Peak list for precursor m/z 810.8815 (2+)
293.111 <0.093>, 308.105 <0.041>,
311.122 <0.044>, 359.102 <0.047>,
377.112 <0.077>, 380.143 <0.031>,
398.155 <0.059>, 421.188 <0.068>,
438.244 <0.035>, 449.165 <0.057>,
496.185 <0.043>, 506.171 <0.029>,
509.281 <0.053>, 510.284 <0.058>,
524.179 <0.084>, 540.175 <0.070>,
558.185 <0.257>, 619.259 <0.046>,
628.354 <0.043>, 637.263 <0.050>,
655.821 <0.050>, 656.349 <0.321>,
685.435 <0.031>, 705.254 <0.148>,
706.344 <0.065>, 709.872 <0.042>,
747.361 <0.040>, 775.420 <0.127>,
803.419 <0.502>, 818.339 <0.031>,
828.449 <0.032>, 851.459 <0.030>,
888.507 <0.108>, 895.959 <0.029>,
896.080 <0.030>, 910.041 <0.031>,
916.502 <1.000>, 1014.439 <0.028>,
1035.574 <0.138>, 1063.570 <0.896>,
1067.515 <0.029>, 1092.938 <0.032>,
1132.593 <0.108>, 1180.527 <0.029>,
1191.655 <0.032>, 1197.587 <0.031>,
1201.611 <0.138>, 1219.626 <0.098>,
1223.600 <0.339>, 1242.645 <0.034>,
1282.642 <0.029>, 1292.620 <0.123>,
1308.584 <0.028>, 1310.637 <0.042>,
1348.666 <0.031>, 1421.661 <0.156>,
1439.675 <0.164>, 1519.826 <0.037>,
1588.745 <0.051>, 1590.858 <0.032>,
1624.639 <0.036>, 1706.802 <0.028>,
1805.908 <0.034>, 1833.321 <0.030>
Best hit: RPPSAFFLFC(+57.02)SEY - 0.99
PTMs: carbamidomethylation on C10; Elemental formula: C77H105N17O20S; Theoretical neutral mass: 1619.7443 Da; Explained intensity: 78%; Bonds covered: 9 of 12; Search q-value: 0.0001; Protein: High mobility group protein B1 (Hmgb1, P63158); Location: 97-109; Taxon: Mus musculus; Termini: one end was not made by the enzyme; Residues whose order the peaks leave open: R1-S4
Fragment assignments:
mz,ion
311.122,y2
398.155,y3
558.185,y4
705.254,y5
818.339,y6
438.244,b4
509.281,b5
656.349,b6
803.419,b7
916.502,b8
1063.570,b9
1223.600,b10
1310.637,b11
655.821,b11^2+
1439.675,b12
293.111,y2-18
380.143,y3-18
540.175,y4-18
1292.620,b11-18
1421.661,b12-18
628.354,a6
775.420,a7
888.507,a8
1035.574,a9
1282.642,a11
308.105,FC(+57.02) internal
359.102,C(+57.02)SE-18 internal
377.112,C(+57.02)SE internal
421.188,LFC(+57.02) internal
524.179,FC(+57.02)SE internal

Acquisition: Organism(s): Mus musculus. Sample conditions: treatment: proximity-dependent biotinylation of Lima1 interactors; extract: anti-biotin antibody enrichment of biotinylated peptides. The digest was prepared with trypsin. Mass spectrometer: timsTOF Pro. Fragment peaks have been charge-reduced to 1+ wherever their charge could be determined.